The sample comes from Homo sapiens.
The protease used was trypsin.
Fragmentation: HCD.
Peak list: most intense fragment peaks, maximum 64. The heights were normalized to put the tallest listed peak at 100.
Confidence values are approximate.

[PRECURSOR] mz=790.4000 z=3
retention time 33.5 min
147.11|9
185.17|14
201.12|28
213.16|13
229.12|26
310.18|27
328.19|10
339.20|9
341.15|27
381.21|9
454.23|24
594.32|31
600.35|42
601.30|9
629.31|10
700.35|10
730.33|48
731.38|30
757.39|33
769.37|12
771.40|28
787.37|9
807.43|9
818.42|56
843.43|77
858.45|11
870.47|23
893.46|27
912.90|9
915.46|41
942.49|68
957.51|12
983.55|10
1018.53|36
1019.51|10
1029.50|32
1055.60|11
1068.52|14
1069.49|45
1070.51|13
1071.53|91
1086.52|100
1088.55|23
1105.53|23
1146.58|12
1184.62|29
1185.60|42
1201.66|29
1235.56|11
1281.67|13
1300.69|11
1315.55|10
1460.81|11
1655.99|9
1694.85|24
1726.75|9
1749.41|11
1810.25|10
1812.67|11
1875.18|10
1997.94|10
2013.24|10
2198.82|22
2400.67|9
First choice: DPAGIFELVELVGNGTYGQVYK
ID confidence: 90%
Alternatives: nothing close
Chemical formula: C109H165N25O34
Theoretical neutral mass: 2368.1951 Da
Intensity explained: 57%
Backbone bonds with an ion: 16 of 21
Neutral mass: 2368.178 Da
Order not fixed by the main ion series: D1-G4, G18-V20
Explained peaks: 1086.52 y10, 1071.53 b10, 843.43 b8, 942.49 b9, 730.33 b7, 1069.49 y10-NH3, 1185.60 y11, 915.46 y8, 757.39 y6, 1029.50 y9, 594.32 y5, 1184.62 b11, 201.12 int. VE-CO, 341.15 b4, 310.18 y2, 229.12 int. VE, 454.23 b5, 185.17 int. LV-CO, 1068.52 y10-H2O, 1281.67 y12-NH3, 213.16 int. LV, 858.45 y7, 339.20 int. PAGI, 147.11 y1, 601.30 b6